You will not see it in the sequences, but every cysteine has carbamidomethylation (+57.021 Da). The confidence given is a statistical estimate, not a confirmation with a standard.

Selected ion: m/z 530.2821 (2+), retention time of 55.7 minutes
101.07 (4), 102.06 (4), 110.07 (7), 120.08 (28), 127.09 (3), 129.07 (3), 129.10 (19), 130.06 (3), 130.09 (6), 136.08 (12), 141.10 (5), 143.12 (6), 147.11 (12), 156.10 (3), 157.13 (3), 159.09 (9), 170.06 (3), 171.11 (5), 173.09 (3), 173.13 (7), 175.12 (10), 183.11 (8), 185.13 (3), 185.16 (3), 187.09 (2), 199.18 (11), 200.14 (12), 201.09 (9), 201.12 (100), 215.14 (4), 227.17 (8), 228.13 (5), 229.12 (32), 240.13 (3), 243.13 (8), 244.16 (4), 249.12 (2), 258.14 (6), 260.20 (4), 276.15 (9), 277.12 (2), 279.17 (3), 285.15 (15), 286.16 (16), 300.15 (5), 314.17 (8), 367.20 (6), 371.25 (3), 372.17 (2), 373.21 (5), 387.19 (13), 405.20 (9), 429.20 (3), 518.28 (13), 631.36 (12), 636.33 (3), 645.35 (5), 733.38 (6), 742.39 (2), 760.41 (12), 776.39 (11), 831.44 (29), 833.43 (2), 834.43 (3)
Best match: DLAEIIEEK
Posterior probability: 99%
Alternative assignments: none found
Modified residues: none; Elemental formula: C46H78N10O18; Precursor mass error: +0.1 ppm; Bond coverage: 7 of 8; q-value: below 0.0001; Precursor neutral mass: 1058.550 Da; Residues whose order the peaks leave open: D1-L2
Identified fragments:
147.11 y1
276.15 y2
405.20 y3
518.28 y4
631.36 y5
760.41 y6
831.44 y7
229.12 b2
300.15 b3
429.20 b4
129.10 y1-H2O
130.09 y1-NH3
258.14 y2-H2O
387.19 y3-H2O
742.39 y6-H2O
201.12 a2
157.13 internal LA-CO
173.09 internal AE-CO
185.13 internal LA
199.18 internal II-CO
201.09 internal AE
215.14 internal EI-CO
227.17 internal II
243.13 internal EI
314.17 internal LAE
372.17 internal IEE
102.06 E immonium

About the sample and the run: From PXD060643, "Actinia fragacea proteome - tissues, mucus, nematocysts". The sample was sourced from Actinia fragacea. Protein cleavage by trypsin. The peptides were measured on Q Exactive HF.